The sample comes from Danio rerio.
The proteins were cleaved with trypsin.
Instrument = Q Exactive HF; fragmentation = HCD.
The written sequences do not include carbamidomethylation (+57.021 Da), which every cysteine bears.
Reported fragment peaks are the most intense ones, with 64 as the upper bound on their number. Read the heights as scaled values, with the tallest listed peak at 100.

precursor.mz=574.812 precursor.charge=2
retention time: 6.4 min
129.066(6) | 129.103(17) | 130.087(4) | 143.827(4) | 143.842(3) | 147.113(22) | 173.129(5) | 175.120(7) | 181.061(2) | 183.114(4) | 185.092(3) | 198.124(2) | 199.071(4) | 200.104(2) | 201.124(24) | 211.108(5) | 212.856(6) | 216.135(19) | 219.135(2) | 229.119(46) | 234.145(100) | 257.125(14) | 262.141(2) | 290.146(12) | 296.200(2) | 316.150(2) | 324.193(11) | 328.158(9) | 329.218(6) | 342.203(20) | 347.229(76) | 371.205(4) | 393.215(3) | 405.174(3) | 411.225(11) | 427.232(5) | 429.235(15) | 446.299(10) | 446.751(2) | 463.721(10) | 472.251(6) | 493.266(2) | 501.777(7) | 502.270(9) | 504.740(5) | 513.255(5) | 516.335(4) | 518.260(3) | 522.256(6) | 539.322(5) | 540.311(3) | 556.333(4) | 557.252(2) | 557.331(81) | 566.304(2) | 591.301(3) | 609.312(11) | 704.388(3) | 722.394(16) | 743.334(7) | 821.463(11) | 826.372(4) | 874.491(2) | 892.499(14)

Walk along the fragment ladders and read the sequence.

The precursor ion at m/z 574.812 carries charge 2+, so its neutral mass is 1147.609 Da.

Starting from water plus a proton (19.018), the y series reads from the C-terminus:
y1 147.113: +128.095 = K
y2 234.145: +87.032 = S
y3 371.205: +137.060 = H
y4 472.251: +101.046 = T
y5 609.312: +137.061 = H
y6 722.394: +113.082 = L/I
y7 821.463: +99.069 = V
y8 892.499: +71.036 = A
How far from the last y ion to MH+? 256.12 = a mass that would fit Q + Q

Take a proton (1.007) as the start and read the b series from the N-terminus:
b? 129.066: +128.059 = a gap that may be Q, or A + G (this step gives no order)
b? 257.125: +128.059 = Q
b? 328.158: +71.033 = A
b? 427.232: +99.074 = V
b? 540.311: +113.079 = L/I

These steps get as far as <128.059>QAVLHTHSK, leaving the gaps open. I and L are not distinguished.

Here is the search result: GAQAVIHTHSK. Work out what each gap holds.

- GA: calculated 128.059, observed 128.059
The whole peptide comes to 1147.610 Da, against 1147.609 measured.

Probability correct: 0.99
Fragment annotation:
* 234.145 = y2
* 147.113 = y1
* 216.135 = y2-H2O
* 129.103 = y1-H2O
* 722.394 = y6
* 257.125 = b3
* 892.499 = y8
* 821.463 = y7
* 609.312 = y5
* 328.158 = b4
* 502.270 = y9-NH3++
* 501.777 = y9-H2O++
* 472.251 = y4
* 129.066 = b2
* 427.232 = b5
* 130.087 = y1-NH3
* 371.205 = y3
* 540.311 = b6
* 591.301 = y5-H2O
* 704.388 = y6-H2O
* 874.491 = y8-H2O
* 566.304 = precursor-NH3++
* 446.751 = y8++